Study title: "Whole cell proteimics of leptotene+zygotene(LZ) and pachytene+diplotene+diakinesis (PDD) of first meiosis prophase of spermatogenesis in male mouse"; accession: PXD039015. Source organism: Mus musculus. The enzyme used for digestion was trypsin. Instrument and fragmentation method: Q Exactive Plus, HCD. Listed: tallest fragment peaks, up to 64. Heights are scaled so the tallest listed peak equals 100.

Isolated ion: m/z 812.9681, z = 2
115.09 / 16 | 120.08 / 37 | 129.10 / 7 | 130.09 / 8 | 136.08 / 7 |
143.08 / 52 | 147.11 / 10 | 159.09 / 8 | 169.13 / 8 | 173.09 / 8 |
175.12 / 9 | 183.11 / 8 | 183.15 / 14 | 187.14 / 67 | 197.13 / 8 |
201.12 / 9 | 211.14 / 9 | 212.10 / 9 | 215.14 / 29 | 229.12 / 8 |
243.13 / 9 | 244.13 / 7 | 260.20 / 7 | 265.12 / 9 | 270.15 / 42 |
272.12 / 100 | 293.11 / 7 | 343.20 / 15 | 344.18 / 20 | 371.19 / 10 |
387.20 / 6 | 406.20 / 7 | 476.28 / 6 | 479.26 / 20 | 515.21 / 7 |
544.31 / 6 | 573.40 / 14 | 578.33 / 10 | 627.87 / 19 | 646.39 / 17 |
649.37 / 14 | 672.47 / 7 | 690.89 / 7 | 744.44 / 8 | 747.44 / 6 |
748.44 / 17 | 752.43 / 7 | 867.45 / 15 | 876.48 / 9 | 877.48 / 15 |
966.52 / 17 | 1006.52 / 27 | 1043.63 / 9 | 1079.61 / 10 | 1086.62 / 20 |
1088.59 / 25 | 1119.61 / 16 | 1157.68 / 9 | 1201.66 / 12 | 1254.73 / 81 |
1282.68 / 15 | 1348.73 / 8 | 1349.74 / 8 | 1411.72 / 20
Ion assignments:
  115.09 a2
  129.10 y1-H2O
  130.09 y1-NH3
  143.08 b2
  147.11 y1
  244.13 a3
  260.20 y2
  272.12 b3
  343.20 a4
  371.19 b4
  573.40 y5
  627.87 y11++
  672.47 y6
  1043.63 y9
  1157.68 y10
  1254.73 y11
Best match: AAEVPNEELVSLLLK
Certainty: 99%
Modified residues: none | Monoisotopic mass: 1623.9083 Da | Bond coverage: 9 of 14 | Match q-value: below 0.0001 | Order not fixed by the main ion series: E7-L9, S11-L13
Likely interfering peptide: VRELFVQSEIFPLETPAFAIK (3+, m/z 812.12): y6 646.39, b6 744.44, y7 747.44, y8 876.48, y10 1086.62, b10 1201.66, b11 1348.73